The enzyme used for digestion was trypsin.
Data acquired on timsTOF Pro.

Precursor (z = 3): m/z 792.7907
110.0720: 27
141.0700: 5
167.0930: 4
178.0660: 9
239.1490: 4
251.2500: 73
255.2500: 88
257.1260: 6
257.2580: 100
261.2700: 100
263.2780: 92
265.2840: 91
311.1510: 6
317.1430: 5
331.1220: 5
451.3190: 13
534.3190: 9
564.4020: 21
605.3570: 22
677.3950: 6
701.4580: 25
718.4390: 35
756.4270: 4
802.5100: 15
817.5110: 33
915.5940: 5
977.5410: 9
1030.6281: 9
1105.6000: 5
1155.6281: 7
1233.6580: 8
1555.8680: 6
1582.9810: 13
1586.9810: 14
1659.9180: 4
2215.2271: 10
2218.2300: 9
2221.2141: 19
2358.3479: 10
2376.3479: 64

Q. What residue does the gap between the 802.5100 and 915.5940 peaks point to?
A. Difference 113.0840, in line with leucine or isoleucine (L/I) (residue mass 113.0841).

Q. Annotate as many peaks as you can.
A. 110.0720 is imm(H), 451.3190 is y1, 534.3190 is b2, 564.4020 is y2, 605.3570 is b3, 701.4580 is y3, 718.4390 is b4, 802.5100 is y4, 817.5110 is b5, 915.5940 is y5, 977.5410 is b6, 1030.6281 is y6, 1105.6000 is b7, 1233.6580 is b8, 2376.3479 is parent

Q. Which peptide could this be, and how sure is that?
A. [TMTpro]-TQAIVC[Carbamidomethyl]QQLDLTHLK[TMTpro] - very high

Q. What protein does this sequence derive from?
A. ATP-binding cassette sub-family E member 1 (H671_3g9711, A0A061I9K1), residues 251 to 265 (other genes whose proteins hold it: 1).

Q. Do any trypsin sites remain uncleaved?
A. Missed sites: 0.